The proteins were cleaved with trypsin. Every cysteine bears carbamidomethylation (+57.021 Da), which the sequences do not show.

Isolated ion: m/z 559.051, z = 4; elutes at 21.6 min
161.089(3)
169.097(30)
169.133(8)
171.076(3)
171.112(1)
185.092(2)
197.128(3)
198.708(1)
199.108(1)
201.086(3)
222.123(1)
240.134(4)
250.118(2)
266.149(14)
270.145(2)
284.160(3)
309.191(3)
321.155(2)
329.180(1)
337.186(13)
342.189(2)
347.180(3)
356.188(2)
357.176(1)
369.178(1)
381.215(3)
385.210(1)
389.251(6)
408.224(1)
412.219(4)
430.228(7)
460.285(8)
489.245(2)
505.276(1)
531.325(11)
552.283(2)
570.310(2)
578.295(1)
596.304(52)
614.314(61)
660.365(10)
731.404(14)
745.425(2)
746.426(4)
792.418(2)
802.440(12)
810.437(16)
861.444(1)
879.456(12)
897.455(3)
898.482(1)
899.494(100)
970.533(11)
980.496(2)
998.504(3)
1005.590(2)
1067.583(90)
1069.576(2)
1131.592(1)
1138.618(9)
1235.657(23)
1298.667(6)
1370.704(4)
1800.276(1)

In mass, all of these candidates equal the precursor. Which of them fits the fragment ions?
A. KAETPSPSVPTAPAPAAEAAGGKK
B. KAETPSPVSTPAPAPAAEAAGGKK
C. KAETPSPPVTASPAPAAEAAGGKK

B
The b and y ion matches total 16 for A, 18 for B and 14 for C.

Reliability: almost certain, 99%
Assigned peaks: 169.097 is internal PA, 169.133 is internal PV-CO, 171.112 is internal TP-CO, 185.092 is internal PS, 197.128 is internal PV, 199.108 is internal TP, 201.086 is internal AE, 240.134 is internal APA, 266.149 is internal PAP, 270.145 is internal TPA, 284.160 is internal SPV, 329.180 is b3, 337.186 is internal PAPA, 347.180 is b7-H2O^2, 356.188 is b7^2, 357.176 is internal STPA, 369.178 is internal PAAE, 381.215 is internal PSPV, 385.210 is internal PVST, 389.251 is y4, 408.224 is internal PAPAA, 412.219 is b4-H2O, 430.228 is b4, 460.285 is y5, 505.276 is internal PAPAPA, 531.325 is y6, 596.304 is b6-H2O, 614.314 is b6, 660.365 is y7, 731.404 is y8, 792.418 is b8-H2O, 802.440 is y9, 810.437 is b8, 879.456 is b9-H2O, 897.455 is b9, 899.494 is y10, 970.533 is y11, 980.496 is b10-H2O, 998.504 is b10, 1067.583 is y12, 1138.618 is y13, 1235.657 is y14